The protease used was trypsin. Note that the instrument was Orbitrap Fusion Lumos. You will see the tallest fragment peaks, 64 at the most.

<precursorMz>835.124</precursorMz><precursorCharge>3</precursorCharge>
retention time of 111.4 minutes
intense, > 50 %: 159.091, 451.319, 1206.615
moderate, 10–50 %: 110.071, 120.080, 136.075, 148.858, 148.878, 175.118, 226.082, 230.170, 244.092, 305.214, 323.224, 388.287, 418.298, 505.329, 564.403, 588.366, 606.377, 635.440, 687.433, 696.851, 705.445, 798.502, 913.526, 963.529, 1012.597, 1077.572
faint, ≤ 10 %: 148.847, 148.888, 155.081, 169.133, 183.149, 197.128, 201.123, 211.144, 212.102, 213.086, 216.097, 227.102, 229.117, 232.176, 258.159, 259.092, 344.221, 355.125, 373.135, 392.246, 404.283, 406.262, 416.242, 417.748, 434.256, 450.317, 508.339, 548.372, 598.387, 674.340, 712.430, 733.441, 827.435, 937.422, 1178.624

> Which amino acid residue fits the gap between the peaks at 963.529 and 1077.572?
The spacing comes out at 114.043. That corresponds to asparagine (N), residue mass 114.043.

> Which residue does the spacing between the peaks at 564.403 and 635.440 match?
gap=71.037; residue=alanine (A); residue mass=71.037

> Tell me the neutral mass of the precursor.
Result 2502.350 Da; calc: (m/z − 1.00728) × 3.

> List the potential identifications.
(+304.21)-SITVEENEWVVDYALK(+304.21) [near certain]

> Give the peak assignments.
1206.615 (b8) | 451.319 (y1) | 159.091 (W immonium) | 564.403 (y2) | 705.445 (b4) | 963.529 (b6) | 305.214 (tag ion) | 606.377 (b3) | 136.075 (Y immonium) | 635.440 (y3) | 1077.572 (b7) | 505.329 (b2) | 244.092 (int EN) | 588.366 (b3-H2O) | 1012.597 (y6) | 687.433 (b4-H2O) | 226.082 (int EN-H2O) | 798.502 (y4) | 913.526 (y5) | 201.123 (int TV) | 355.125 (int EEN-H2O) | 392.246 (b1) | 259.092 (int EE) | 373.135 (int EEN) | 229.117 (int VE) | 1178.624 (a8) | 216.097 (int EN-CO)

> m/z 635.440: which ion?
You are looking at y3 at m/z 635.440, which corresponds to the last 3 residues (ALK), charge 1+.